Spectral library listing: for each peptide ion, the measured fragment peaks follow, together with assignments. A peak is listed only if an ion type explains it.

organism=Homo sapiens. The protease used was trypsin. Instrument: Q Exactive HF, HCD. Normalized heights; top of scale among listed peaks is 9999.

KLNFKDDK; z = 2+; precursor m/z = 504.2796
129.102=9999 "y1-H2O",
130.086=3505 "y1-NH3",
147.113=4007 "y1",
262.140=3851 "y2",
486.270=7126 "b4-NH3",
487.252=3626 "y4-H2O",
766.376=2042 "y6",
879.461=1862 "y7"
Match probability: 99%